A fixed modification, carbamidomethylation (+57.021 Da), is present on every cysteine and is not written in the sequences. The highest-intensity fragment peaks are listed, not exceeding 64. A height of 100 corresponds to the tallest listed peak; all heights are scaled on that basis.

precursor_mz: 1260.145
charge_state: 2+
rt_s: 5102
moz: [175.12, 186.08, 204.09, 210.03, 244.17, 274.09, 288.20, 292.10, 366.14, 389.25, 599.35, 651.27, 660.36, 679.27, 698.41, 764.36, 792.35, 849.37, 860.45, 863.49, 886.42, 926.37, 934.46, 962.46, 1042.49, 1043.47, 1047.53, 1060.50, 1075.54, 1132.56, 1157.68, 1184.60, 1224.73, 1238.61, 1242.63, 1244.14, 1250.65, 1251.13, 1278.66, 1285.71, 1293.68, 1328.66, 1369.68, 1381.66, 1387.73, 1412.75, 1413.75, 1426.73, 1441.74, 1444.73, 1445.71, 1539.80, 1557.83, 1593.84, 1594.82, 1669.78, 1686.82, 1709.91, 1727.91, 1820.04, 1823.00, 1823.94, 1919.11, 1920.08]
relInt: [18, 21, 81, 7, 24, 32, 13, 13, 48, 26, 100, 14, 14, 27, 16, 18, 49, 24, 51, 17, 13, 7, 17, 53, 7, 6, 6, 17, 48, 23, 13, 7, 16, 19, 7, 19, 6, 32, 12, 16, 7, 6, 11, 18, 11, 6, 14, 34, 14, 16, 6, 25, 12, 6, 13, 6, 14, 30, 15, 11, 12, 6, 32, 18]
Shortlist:
1. GPEEEHLGILGPVIW[Dioxidation]AEVGDTIR	0.90
Explained intensity: 48% | Bonds covered: 13 of 22 | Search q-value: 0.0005 | Source protein: Ceruloplasmin (CP, P00450) | Measured neutral mass: 2518.275 Da
Fragment assignments: y1 = 175.12; y2 = 288.20; y3 = 389.25; a6 = 651.27; y6 = 660.36; b6 = 679.27; a7 = 764.36; b7 = 792.35; b8 = 849.37; y8 = 860.45; a9 = 934.46; b9 = 962.46; y9-H2O = 1060.50; b10 = 1075.54; b11 = 1132.56; p-H2O²⁺ = 1251.13; b13 = 1328.66; y12 = 1387.73; y13-H2O = 1426.73; b14 = 1441.74; y13 = 1444.73; y14-H2O = 1539.80; y14 = 1557.83; y16-H2O = 1709.91; y16 = 1727.91; y17-H2O = 1823.00

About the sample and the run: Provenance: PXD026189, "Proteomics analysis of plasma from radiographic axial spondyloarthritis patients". Source species: Homo sapiens. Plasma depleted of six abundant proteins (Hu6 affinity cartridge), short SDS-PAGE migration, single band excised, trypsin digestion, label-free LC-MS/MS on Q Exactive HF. Sample conditions: material: depleted plasma; time: baseline; treatment: none (pre-treatment); clinical group: axial spondyloarthritis, non-responder. Protease used: trypsin. Spectra from Q Exactive HF.